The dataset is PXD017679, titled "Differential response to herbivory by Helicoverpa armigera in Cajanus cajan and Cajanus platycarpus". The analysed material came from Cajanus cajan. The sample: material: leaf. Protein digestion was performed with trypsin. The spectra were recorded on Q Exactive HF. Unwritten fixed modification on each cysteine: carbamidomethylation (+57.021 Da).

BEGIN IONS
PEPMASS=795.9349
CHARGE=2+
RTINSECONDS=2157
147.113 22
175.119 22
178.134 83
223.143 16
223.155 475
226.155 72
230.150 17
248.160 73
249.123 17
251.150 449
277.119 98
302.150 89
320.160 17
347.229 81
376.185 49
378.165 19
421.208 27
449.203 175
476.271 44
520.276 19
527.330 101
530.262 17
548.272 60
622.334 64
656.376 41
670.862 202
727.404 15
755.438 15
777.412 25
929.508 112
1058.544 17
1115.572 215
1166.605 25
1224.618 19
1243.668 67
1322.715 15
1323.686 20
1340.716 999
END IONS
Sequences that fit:
  HLPKGESSVEGPVVR (very strong, 99%)
Formula: C69H115N21O22
Error: +1.7 ppm
Matched intensity: 75%
Backbone bonds with an ion: 10 of 14
Organism: Cajanus cajan
Order not shown by the fragments: G11-V14
Peak identities: 175.119: y1, 223.155: a2, 226.155: int PK, 251.150: b2, 527.330: y5, 622.334: y12^2, 656.376: y6, 670.862: y13^2, 727.404: y14^2, 755.438: y7, 929.508: y9, 1058.544: y10, 1115.572: y11, 1243.668: y12, 1322.715: y13-H2O, 1323.686: y13-NH3, 1340.716: y13